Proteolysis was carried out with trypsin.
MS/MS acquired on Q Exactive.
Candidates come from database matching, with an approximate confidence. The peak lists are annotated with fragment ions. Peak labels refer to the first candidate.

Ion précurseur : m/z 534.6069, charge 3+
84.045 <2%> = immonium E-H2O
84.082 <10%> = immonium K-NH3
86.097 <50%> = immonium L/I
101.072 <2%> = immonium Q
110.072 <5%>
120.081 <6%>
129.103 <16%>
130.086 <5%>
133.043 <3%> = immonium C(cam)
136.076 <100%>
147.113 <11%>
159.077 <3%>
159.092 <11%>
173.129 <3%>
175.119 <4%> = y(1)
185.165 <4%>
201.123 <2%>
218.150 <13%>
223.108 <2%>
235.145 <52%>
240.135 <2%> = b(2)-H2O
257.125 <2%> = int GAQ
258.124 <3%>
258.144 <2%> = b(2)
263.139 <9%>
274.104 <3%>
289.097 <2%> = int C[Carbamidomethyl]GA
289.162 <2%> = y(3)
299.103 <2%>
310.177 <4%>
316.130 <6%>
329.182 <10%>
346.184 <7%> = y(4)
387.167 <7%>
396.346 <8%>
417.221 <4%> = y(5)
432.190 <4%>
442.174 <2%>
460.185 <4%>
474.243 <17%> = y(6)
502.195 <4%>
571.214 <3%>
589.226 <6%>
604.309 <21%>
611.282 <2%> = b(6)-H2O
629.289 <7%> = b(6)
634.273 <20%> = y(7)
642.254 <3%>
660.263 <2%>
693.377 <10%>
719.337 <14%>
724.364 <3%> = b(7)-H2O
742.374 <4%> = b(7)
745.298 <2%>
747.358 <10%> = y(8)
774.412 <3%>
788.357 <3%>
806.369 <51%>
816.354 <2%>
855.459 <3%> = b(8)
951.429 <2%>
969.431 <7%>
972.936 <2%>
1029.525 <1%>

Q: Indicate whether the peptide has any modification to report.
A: Affirmative: carbamidomethylation on C10.

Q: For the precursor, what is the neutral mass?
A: First m/z − 1.00728, then × 3: 1600.799 Da.

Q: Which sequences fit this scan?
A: {"EKGAQDIIIC[Carbamidomethyl]GAGGGR": "almost certain, 98%"}